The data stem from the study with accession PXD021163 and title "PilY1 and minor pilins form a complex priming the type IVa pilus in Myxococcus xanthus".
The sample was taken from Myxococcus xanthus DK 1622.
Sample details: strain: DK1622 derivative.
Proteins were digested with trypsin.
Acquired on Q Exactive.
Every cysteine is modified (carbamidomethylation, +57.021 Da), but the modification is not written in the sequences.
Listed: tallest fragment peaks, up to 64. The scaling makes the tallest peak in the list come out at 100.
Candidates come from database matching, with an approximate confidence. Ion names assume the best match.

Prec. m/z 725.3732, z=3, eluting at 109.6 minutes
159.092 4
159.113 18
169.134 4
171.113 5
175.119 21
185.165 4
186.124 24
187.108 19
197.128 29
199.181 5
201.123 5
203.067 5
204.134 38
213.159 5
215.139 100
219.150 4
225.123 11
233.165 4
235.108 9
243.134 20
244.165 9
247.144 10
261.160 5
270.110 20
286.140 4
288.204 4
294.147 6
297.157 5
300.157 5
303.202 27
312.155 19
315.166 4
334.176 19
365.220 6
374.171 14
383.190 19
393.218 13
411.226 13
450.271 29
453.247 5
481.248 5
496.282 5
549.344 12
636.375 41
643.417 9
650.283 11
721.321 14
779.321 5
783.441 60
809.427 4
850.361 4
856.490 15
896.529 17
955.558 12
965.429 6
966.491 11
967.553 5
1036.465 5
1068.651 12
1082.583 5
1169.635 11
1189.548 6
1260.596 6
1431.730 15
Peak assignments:
- y2 +GK, 204.134
- y3 +V, 303.202
- y4 +F, 450.271
- y5 +V, 549.344
- y6 +S, 636.375
- y7 +F, 783.441
- y8 +L, 896.529
- y9 +A, 967.553
- y10 +D, 1082.583
- y11 +S, 1169.635
- y13 +DF, 1431.730
- y18^2, 966.491
- b2 +EI, 243.134
- y2-H2O, 186.124
- y2-NH3, 187.108
- b2-H2O, 225.123
- b3-H2O, 312.155
- b4-H2O, 411.226
- b11-H2O, 1189.548
- b12-H2O, 1260.596
- a2, 215.139
- IS internal, 201.123
- SD internal, 203.067
- VF-CO internal, 219.150
- LF-CO internal, 233.165
- FS internal, 235.108
- VF internal, 247.144
- LF internal, 261.160
- VEG internal, 286.140
- EGK-H2O internal, 297.157
- DAL internal, 300.157
- EGK internal, 315.166
- FSV internal, 334.176
- FSVF internal, 481.248
ID: EISVEGKDFSDALFSVFVGK
Probability correct: 99%
Matched intensity: 66%; Organism: Myxococcus xanthus; Order taken from the database: E1-I2, S3-K7, D8-F9, G19-K20